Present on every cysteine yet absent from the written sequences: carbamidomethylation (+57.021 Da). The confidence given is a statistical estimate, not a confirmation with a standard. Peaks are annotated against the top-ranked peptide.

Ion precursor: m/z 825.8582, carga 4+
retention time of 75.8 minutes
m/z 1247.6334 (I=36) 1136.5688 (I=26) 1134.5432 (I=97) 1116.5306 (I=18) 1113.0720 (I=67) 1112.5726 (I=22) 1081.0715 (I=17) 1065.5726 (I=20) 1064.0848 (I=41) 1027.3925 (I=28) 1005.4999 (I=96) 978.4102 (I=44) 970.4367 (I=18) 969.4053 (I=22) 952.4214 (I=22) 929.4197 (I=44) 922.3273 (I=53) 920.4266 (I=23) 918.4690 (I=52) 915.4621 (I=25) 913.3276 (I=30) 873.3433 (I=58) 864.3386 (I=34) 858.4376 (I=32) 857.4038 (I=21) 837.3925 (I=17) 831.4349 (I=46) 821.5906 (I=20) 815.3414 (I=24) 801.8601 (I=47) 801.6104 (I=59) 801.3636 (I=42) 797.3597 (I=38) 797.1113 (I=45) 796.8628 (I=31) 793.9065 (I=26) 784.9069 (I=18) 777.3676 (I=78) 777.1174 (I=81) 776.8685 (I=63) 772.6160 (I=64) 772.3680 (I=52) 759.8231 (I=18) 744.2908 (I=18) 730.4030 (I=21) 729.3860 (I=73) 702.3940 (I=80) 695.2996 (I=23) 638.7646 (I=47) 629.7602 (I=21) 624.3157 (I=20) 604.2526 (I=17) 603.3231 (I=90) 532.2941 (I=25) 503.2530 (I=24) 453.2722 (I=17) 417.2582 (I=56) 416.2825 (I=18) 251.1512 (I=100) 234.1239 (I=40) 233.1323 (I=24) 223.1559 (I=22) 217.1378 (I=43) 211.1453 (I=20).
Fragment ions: 417.2582 y3 | 603.3231 y5 | 702.3940 y6 | 831.4349 y7 | 918.4690 y8 | 1005.4999 y9 | 503.2530 y9++ | 1134.5432 y10 | 1247.6334 y11 | 624.3157 y11++ | 729.3860 y13++ | 793.9065 y14++ | 858.4376 y15++ | 837.3925 b7 | 952.4214 b8 | 922.3273 b15++ | 1027.3925 b17++ | 1116.5306 y10-H2O | 784.9069 y14-H2O++ | 604.2526 b11-H3PO4++ | 744.2908 b13-H3PO4++ | 873.3433 b15-H3PO4++ | 913.3276 b15-H2O++ | 978.4102 b17-H3PO4++ | 801.3636 precursor-H3PO4++++ | 211.1453 int. PL | 453.2722 int. EPLI | 801.6104 precursor-H3PO4++++ M+1 | 801.8601 precursor-H3PO4++++ M+2
First choice: EDEIRGHDEGS[+79.9663]S[+79.9663]LEEPLIESSEVADNRK (0.99)
Modifications: phosphorylation on S11 and phosphorylation on S12
Molecular formula: C128H208N38O60P2
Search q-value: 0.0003
Source protein: Zinc finger protein Helios (IKZF2, Q9UKS7)

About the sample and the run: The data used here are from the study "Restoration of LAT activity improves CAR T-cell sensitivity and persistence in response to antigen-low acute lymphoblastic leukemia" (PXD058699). The origin of the sample is Homo sapiens. Sample details: strain: Jurkat (CD22BBz CAR clone) co-incubated with NALM6; material: cells; time: 15 min co-incubation; extract: phosphopeptides (TiO2 and Fe-NTA enrichment); fraction: high pH fraction 11. Digestion: trypsin. The measurements used Q Exactive HF-X as the mass spectrometer and HCD for fragmentation.